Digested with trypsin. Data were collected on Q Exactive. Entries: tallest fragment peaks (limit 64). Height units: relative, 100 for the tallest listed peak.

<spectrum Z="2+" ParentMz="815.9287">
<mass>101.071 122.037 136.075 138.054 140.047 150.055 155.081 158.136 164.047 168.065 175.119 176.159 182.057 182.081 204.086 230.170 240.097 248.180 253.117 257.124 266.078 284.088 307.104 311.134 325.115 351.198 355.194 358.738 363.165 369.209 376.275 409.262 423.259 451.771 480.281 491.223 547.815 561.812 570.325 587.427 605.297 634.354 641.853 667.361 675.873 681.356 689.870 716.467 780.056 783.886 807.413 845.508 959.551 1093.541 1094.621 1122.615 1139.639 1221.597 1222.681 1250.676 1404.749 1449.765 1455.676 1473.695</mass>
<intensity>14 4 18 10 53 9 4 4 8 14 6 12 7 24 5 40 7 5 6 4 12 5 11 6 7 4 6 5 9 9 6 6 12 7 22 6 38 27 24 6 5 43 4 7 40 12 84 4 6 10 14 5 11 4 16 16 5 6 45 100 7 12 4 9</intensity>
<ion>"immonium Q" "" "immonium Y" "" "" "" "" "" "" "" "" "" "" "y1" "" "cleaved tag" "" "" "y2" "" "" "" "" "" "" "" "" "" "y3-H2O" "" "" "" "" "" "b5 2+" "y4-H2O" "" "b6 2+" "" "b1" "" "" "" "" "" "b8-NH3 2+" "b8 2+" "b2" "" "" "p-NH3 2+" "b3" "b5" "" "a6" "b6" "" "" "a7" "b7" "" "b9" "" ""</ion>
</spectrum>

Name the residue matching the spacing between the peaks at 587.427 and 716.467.
That is a gap of 129.040, so it matches glutamate (E) (residue mass 129.043).

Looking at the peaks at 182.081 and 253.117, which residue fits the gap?
Subtraction gives 71.036, which matches the residue mass of alanine (A) (71.037).

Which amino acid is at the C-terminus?
Residue: tyrosine (Y).

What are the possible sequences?
(tmt)-K(tmt)EEGGYQQAY (prob. 0.99)

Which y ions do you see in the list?
y1 and y2.

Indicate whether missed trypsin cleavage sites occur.
Uncut after K1; total 1.

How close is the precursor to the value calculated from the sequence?
m/z calculated: 815.9275. Resulting error: +1.5 ppm.

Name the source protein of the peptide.
T-complex protein 1 subunit alpha (NEMVEDRAFT_v1g109595, A7S924), residues 488 to 497.